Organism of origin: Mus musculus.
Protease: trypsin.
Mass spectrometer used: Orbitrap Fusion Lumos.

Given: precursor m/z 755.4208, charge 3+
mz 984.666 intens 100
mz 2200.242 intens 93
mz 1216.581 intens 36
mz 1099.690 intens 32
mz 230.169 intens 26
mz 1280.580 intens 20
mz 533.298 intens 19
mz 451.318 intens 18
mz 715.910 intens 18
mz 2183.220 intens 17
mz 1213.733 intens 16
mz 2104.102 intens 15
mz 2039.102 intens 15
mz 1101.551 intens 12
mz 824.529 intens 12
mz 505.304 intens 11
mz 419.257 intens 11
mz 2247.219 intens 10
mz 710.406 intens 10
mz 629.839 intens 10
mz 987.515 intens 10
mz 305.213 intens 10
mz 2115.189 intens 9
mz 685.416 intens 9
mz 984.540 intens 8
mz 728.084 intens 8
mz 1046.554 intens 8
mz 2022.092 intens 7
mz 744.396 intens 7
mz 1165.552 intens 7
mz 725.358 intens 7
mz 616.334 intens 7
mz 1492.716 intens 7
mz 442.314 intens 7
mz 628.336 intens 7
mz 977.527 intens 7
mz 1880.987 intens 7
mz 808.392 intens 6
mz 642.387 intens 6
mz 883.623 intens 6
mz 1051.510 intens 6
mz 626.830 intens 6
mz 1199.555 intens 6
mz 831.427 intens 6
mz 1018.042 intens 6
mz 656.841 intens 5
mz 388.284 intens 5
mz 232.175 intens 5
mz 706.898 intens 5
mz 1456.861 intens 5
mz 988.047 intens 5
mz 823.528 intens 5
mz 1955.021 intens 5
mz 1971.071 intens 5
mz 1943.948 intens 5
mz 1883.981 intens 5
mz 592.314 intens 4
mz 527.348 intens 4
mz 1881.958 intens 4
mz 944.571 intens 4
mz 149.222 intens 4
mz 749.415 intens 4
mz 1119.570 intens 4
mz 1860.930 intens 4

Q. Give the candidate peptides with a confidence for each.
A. {"(+304.21)-NNM(+15.99)QSGVNN(+0.98)TK(+304.21)K(+304.21)": "99%"}

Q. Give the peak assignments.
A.
- 305.213: tag ion
- 419.257: b1
- 442.314: y2(2+)
- 451.318: y1
- 505.304: a2
- 533.298: b2
- 616.334: b3-CH4SO
- 685.416: y7(2+)
- 744.396: b4-CH4SO
- 749.415: p-H2O(3+)
- 808.392: b4
- 831.427: b5-CH4SO
- 883.623: y2
- 984.666: y3
- 987.515: b7-CH4SO
- 1051.510: b7
- 1099.690: y4
- 1101.551: b8-CH4SO
- 1165.552: b8
- 1213.733: y5
- 1216.581: b9-CH4SO
- 1280.580: b9
- 1456.861: y8

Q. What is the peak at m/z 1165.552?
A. m/z 1165.552 = b8; the first 8 residues (NNMQSGVN), charge 1+.